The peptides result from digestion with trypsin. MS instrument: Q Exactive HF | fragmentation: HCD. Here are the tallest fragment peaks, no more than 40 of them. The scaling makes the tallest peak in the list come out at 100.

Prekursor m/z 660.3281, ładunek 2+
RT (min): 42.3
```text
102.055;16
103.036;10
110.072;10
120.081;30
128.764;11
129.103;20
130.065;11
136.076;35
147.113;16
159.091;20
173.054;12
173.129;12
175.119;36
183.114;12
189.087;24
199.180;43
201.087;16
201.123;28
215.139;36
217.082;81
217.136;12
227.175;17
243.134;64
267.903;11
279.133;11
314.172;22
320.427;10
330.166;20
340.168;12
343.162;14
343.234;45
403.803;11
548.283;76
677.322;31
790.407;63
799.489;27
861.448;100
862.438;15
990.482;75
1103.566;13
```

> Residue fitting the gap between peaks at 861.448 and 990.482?
With a residue mass of 129.043, glutamate (E) matches the gap of 129.034.

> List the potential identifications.
TDIEALEPFER
How sure: very strong, 99%

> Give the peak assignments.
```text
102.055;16 Imm-E
103.036;10 ?
110.072;10 ?
120.081;30 Imm-F
128.764;11 ?
129.103;20 ?
130.065;11 ?
136.076;35 ?
147.113;16 ?
159.091;20 ?
173.054;12 ?
173.129;12 ?
175.119;36 y1
183.114;12 ?
189.087;24 a2
199.180;43 ?
201.087;16 internal EA
201.123;28 ?
215.139;36 internal IE-CO
217.082;81 b2
217.136;12 ?
227.175;17 ?
243.134;64 internal IE
267.903;11 ?
279.133;11 ?
314.172;22 internal IEA
320.427;10 ?
330.166;20 b3
340.168;12 ?
343.162;14 ?
343.234;45 ?
403.803;11 ?
548.283;76 y4
677.322;31 y5
790.407;63 y6
799.489;27 ?
861.448;100 y7
862.438;15 ?
990.482;75 y8
1103.566;13 y9
```

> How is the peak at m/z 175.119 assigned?
The peak at m/z 175.119 is assigned to y1, which represents the last residue (R), charge 1+.

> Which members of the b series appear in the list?
b2 and b3.

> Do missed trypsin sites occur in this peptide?
Missed sites: 0.

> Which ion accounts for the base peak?
m/z 861.448 is identified as y7, representing the last 7 residues (ALEPFER), charge 1+.